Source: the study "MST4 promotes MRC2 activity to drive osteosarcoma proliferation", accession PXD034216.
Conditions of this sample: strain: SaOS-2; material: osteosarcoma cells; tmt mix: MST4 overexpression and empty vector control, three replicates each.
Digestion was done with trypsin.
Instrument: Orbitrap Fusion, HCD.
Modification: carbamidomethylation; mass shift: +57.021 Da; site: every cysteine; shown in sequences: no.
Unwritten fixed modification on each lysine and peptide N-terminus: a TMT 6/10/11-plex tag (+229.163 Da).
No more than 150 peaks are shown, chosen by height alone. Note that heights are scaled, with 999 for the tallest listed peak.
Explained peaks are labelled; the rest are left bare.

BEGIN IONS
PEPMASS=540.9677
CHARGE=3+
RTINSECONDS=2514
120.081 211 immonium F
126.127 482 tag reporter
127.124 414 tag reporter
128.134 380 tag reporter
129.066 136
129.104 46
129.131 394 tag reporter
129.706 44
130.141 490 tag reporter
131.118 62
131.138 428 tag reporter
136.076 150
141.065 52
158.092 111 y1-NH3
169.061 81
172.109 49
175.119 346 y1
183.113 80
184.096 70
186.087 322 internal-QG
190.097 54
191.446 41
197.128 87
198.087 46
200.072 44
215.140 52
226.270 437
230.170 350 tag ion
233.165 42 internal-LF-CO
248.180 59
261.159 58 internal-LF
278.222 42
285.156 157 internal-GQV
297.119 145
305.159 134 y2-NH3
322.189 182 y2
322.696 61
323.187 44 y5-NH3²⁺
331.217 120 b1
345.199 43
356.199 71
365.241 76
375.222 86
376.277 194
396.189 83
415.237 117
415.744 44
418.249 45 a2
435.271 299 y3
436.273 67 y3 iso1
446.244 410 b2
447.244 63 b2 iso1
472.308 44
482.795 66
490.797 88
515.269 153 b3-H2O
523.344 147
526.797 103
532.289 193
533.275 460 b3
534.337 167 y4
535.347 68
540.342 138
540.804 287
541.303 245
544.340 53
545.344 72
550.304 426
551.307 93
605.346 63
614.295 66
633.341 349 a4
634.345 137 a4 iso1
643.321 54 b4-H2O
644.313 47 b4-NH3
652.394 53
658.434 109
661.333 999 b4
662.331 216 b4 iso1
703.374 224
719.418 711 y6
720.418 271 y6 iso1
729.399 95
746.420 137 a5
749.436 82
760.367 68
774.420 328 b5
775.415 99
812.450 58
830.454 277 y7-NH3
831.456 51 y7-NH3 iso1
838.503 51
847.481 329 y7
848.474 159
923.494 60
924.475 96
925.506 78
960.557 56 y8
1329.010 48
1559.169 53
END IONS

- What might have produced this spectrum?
  1. TDSQLQGQVLFR (99%)

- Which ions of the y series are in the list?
  y1, y2, y3, y4, y6, y7 and y8.

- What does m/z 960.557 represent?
  The peak at m/z 960.557 is assigned to y8, which represents the last 8 residues (LQGQVLFR), charge 1+.